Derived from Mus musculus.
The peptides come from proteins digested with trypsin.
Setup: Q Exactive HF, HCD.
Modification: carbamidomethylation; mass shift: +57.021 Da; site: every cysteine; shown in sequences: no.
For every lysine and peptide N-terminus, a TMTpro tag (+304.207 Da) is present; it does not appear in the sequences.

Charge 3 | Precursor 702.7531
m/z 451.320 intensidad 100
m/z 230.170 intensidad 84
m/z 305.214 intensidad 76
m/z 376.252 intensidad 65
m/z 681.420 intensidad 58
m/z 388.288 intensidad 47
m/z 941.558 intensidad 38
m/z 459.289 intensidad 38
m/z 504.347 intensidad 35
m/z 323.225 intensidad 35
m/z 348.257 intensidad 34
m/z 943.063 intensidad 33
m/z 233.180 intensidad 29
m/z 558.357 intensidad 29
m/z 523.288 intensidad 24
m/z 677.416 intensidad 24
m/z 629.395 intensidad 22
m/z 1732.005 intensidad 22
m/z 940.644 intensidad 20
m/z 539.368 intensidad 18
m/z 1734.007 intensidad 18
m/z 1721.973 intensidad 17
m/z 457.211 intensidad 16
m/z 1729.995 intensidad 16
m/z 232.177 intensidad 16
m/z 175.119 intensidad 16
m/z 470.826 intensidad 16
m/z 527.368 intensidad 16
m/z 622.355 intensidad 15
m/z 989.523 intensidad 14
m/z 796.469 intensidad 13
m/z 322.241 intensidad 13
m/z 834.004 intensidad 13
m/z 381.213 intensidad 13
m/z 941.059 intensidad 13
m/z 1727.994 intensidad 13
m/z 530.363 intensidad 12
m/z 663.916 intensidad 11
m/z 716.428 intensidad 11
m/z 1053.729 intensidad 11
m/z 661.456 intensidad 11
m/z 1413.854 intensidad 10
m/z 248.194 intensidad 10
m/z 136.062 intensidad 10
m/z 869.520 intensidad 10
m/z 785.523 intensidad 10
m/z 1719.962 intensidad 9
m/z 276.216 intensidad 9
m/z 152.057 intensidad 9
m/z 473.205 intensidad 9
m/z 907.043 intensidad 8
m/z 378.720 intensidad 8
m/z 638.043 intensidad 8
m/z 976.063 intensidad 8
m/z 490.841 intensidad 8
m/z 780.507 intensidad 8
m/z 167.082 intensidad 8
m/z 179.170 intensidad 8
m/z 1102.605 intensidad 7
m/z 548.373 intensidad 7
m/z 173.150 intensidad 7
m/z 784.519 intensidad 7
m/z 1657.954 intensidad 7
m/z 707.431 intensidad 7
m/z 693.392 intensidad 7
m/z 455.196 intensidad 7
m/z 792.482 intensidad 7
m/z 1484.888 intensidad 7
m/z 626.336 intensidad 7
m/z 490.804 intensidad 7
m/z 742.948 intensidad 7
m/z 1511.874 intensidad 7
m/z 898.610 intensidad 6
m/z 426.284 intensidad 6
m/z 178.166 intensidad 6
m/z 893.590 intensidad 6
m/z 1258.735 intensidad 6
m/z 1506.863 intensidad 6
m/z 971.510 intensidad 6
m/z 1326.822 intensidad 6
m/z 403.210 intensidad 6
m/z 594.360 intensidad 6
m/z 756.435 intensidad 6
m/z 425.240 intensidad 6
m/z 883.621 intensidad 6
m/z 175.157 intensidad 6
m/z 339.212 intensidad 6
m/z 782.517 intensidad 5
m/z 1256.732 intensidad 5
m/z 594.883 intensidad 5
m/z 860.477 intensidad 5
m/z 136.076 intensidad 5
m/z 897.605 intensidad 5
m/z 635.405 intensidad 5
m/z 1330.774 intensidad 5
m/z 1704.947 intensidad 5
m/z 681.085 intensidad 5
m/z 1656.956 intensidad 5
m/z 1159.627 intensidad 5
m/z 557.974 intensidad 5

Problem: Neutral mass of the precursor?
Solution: Result 2105.237 Da; calc: (m/z − 1.00728) × 3.

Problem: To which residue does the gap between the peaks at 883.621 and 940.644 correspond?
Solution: The spacing comes out at 57.023. That corresponds to glycine (G), residue mass 57.021.

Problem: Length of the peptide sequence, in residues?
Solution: Number of residues: 12.

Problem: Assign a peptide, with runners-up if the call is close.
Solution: {"AM(ox)VASGSELGKK": 0.99}

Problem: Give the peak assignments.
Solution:
tag ion 305.214
a1 348.257
b1 376.252
y1 451.320
b2-CH4SO 459.289
y3 2+ 470.826
b2 523.288
y4 2+ 527.368
b3-CH4SO 558.357
a3 594.360
b3 622.355
b4-CH4SO 629.395
y6 2+ 635.405
y7 2+ 663.916
prec-CH4SO 3+ 681.420
b4 693.392
y8 2+ 707.431
b5-CH4SO 716.428
y9 2+ 742.948
y10 2+ 792.482
b7-CH4SO 860.477
y2 883.621
y3 940.644
b8-CH4SO 989.523
y4 1053.729
b9-CH4SO 1102.605
b10-CH4SO 1159.627
y7 1326.822
y8 1413.854
y9 1484.888